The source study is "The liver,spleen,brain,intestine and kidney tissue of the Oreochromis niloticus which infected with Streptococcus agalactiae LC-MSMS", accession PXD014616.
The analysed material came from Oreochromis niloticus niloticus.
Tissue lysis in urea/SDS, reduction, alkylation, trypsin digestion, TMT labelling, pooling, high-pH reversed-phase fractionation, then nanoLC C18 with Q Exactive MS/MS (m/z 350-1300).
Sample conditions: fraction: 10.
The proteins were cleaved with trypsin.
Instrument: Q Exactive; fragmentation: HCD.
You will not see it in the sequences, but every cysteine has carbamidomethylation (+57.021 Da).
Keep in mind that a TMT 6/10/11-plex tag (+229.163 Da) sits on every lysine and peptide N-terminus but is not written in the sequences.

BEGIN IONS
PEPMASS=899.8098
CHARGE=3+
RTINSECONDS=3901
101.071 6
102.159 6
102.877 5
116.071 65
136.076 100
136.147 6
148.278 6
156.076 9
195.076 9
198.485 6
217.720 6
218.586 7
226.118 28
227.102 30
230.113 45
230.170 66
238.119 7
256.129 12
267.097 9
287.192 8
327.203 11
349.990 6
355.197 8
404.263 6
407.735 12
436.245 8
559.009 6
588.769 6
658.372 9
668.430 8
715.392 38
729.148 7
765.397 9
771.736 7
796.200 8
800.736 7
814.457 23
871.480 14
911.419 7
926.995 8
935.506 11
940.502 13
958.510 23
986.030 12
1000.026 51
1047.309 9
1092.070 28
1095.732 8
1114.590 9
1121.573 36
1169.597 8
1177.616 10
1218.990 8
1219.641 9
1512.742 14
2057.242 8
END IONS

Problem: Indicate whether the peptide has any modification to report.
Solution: Nope.

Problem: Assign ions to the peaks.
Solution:
116.071  y1
287.192  b1
658.372  b5
715.392  b6
814.457  b7
871.480  b8
958.510  b9
1121.573  b10
1512.742  b13
935.506  b14++
1000.026  b15++
1092.070  b17++
226.118  y2-H2O
227.102  y2-NH3
940.502  b9-H2O
926.995  b14-NH3++
230.113  TQ internal
238.119  PSA-H2O internal
256.129  PSA internal
355.197  PSAV internal
765.397  YDKE internal
101.071  Q immonium
136.076  Y immonium
230.170  intact tag

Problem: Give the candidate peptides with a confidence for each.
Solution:
  GVNTGGVGSYIYDKEPSAVTQP (confidence 0.99)